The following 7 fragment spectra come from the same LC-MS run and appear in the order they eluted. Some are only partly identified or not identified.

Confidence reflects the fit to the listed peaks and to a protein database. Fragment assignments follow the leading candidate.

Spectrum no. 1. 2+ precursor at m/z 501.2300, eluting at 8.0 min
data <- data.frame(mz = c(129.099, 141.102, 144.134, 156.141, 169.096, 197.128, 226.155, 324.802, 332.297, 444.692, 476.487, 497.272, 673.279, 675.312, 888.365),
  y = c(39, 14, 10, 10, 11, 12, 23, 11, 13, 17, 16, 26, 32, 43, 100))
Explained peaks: no assignments
Proposed peptide: no confident match

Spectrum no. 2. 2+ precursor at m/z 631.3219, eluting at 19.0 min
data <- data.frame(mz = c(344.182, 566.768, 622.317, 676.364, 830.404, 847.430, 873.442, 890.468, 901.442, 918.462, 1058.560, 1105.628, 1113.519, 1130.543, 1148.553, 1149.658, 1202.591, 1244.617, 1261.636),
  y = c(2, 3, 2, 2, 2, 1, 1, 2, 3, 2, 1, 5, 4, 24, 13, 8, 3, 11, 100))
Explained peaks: 344.182: y3, 622.317: p-H2O(2+), 676.364: b5, 830.404: b7-NH3, 847.430: b7, 890.468: a8, 901.442: b8-NH3, 918.462: b8, 1113.519: b10-NH3, 1130.543: b10, 1261.636: p
Proposed peptide: RPRHEGNAPDL (confidence 0.90)
Share of listed intensity explained: 76% | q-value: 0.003 | From protein: Large ribosomal subunit protein bL9m (MRPL9, Q9BYD2)

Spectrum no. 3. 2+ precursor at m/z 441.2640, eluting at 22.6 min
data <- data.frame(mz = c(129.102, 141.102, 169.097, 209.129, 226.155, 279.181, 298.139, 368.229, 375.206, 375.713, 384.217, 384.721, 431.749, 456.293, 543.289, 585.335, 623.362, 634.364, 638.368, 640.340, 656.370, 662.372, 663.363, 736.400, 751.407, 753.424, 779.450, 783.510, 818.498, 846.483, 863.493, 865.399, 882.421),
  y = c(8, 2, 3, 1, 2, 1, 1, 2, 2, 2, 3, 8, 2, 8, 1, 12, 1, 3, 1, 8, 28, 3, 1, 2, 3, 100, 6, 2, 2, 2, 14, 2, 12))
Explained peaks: 141.102: internal-PA-CO, 169.097: internal-PA, 209.129: b2-NH3, 226.155: b2, 279.181: b3-H2O, 298.139: internal-PAE, 368.229: y3-NH3, 375.713: b7(2+), 456.293: y4, 585.335: y5, 638.368: y6-H2O, 656.370: y6, 736.400: y7-NH3, 753.424: y7
Proposed peptide: KPAEAPRL (confidence 0.98)
Share of listed intensity explained: 67% | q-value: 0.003 | From protein: Protein RRP5 homolog (PDCD11, Q14690)

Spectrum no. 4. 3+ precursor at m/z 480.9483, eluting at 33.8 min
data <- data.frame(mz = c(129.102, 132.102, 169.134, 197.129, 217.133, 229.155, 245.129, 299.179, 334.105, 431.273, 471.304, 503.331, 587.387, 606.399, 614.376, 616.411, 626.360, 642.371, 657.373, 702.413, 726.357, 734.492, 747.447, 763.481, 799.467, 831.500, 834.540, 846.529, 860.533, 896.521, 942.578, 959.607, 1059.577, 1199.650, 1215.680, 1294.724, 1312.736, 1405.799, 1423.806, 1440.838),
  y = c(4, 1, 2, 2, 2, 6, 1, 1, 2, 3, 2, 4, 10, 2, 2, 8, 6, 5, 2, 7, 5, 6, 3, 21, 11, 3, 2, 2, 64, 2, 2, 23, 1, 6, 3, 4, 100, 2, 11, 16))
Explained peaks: 132.102: y1, 587.387: y5, 614.376: a5, 642.371: b5, 702.413: y6, 726.357: internal-PRYPPD, 799.467: y7, 896.521: y8, 1059.577: y9, 1215.680: y10, 1294.724: y11-H2O, 1312.736: y11, 1440.838: p
Proposed peptide: KPRYPPDSVRLL (confidence 0.99)
Share of listed intensity explained: 47% | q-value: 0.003 | From protein: Histone-lysine N-methyltransferase SMYD3 (SMYD3, Q9H7B4)

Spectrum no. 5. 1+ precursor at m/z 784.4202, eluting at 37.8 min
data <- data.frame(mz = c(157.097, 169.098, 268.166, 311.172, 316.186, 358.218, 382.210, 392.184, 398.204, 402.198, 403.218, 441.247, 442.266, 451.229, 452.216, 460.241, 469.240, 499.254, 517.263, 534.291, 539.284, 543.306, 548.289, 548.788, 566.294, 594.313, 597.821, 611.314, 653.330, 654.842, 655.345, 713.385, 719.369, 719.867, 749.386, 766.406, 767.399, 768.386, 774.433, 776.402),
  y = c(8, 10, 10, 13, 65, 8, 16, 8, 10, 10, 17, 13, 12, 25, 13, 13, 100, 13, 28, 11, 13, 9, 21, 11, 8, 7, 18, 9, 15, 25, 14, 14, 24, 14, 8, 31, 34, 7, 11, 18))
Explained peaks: 169.098: b2, 268.166: b3, 311.172: internal-PVN, 316.186: y3, 382.210: b4, 398.204: internal-PVNS, 403.218: y4, 441.247: a5, 451.229: b5-H2O, 452.216: b5-NH3, 469.240: b5, 499.254: y5-H2O, 517.263: y5, 548.289: b6-H2O, 566.294: b6, 653.330: b7, 713.385: y7, 766.406: p-H2O, 767.399: p-NH3
Proposed peptide: APVNSPSL (confidence 0.95)
Share of listed intensity explained: 64% | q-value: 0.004 | From protein: Protein Aster-B (GRAMD1B, Q3KR37)

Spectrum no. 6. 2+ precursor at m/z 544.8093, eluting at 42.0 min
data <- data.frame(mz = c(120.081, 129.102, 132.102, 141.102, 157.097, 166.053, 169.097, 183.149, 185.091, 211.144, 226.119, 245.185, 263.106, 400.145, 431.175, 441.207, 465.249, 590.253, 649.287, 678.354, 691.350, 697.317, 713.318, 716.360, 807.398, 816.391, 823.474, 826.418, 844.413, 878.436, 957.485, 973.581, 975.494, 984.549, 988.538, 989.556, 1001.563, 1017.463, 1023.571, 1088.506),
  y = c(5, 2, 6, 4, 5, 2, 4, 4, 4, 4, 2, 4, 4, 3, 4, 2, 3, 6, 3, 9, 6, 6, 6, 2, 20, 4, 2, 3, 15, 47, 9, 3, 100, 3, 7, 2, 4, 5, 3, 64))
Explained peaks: 120.081: imm(F), 132.102: y1, 157.097: a2, 185.091: b2, 245.185: y2, 441.207: b4, 716.360: b6, 826.418: b7-H2O, 984.549: y8-NH3, 1001.563: y8
Proposed peptide: SPQQFKQLL (confidence 0.90)
Share of listed intensity explained: 10% | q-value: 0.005 | From protein: Aspartate--tRNA ligase, mitochondrial (DARS2, Q6PI48)

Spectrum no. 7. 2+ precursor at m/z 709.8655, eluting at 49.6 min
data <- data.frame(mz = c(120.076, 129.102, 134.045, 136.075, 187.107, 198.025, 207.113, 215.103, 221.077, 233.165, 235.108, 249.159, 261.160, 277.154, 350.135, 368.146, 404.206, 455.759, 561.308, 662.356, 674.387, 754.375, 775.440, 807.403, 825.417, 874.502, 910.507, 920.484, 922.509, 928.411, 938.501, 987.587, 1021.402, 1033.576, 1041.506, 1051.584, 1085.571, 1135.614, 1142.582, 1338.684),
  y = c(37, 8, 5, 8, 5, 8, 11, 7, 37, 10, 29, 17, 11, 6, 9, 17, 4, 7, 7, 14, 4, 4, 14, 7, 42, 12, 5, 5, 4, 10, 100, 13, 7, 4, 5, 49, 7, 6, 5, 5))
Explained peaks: 134.045: y1, 136.075: imm(Y), 207.113: internal-FS-CO, 221.077: y2, 233.165: internal-IF-CO, 235.108: internal-FS, 249.159: a2, 261.160: internal-IF, 277.154: b2, 350.135: y3-H2O, 368.146: y3, 404.206: b7-H2O(2+), 754.375: b6, 807.403: b7-H2O, 825.417: b7, 874.502: b8-CH4SO, 910.507: a8, 920.484: b8-H2O, 938.501: b8, 987.587: b9-CH4SO, 1033.576: b9-H2O, 1051.584: b9, 1142.582: y10
Proposed peptide: YITKM[Oxidation]TAIIFSD (confidence 0.99)
Share of listed intensity explained: 73% | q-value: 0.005 | From protein: Golgi apparatus protein 1 (GLG1, Q92896)

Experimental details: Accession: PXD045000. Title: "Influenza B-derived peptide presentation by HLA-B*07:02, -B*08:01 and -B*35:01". Sample source (organism): Homo sapiens. Sample details: strain: C1R.B*07:02; material: B-lymphoblastoid cells; genotype: transfected with HLA-B*07:02; treatment: uninfected; extract: HLA class I peptides immunopurified with W6/32 antibody; fraction: pool 9. These are peptides measured without any protease digest. MS used: Q Exactive.